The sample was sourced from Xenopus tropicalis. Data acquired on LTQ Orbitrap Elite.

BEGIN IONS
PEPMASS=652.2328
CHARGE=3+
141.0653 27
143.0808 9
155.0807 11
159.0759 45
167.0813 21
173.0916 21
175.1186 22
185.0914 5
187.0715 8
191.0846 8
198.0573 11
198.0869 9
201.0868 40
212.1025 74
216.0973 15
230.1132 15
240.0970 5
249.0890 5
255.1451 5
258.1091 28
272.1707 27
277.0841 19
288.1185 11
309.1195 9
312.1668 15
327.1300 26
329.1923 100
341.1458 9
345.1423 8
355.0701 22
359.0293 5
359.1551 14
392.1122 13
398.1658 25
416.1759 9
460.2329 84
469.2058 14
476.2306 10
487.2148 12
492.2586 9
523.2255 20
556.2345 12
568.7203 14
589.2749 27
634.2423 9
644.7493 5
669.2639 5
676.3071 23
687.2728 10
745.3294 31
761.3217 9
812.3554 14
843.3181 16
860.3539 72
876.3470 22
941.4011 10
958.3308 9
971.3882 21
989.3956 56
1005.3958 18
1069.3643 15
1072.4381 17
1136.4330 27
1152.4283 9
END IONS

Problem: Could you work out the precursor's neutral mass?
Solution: M = (m/z − 1.00728) × 3 = 1953.677 Da.

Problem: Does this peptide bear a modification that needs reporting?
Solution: Yes. On the peptide: oxidation on M8, oxidation on M9 and phosphorylation on S12.

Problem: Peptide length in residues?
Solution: The peptide has 18 residues.

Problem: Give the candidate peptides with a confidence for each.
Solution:
1. ASAEGASM[Oxidation]M[Oxidation]EDS[Phospho]SEMGPR: highly likely, 95%

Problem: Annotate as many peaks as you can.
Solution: {"141.0653": "b2-H2O", "155.0807": "internal GP", "159.0759": "b2", "173.0916": "internal AE-CO", "175.1186": "y1", "187.0715": "internal EG", "198.0869": "internal GAS-H2O", "201.0868": "internal AE", "212.1025": "b3-H2O", "216.0973": "internal GAS", "230.1132": "b3", "240.0970": "internal AEG-H2O", "249.0890": "internal M[Oxidation]E-CO", "255.1451": "y2-NH3", "258.1091": "internal AEG", "272.1707": "y2", "277.0841": "internal M[Oxidation]E", "288.1185": "internal SAE", "312.1668": "y3-NH3", "329.1923": "y3", "341.1458": "b4-H2O", "345.1423": "internal SAEG", "359.1551": "b4", "392.1122": "internal M[Oxidation]ED", "398.1658": "b5-H2O", "416.1759": "b5", "460.2329": "y4", "469.2058": "b6-H2O", "487.2148": "b6", "556.2345": "b7-H2O", "568.7203": "y10-H3PO4(2+)", "589.2749": "y5", "676.3071": "y6", "745.3294": "y7-H3PO4", "860.3539": "y8-H3PO4", "958.3308": "y8", "989.3956": "y9-H3PO4", "1069.3643": "y9-H2O", "1136.4330": "y10-H3PO4"}

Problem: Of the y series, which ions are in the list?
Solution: y1, y2, y3, y4, y5, y6 and y8.

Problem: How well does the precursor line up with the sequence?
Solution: Since the calculated m/z is 652.2337, the error works out to -1.3 ppm.

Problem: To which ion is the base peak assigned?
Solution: It is y3 at m/z 329.1923: the last 3 residues (GPR), charge 1+.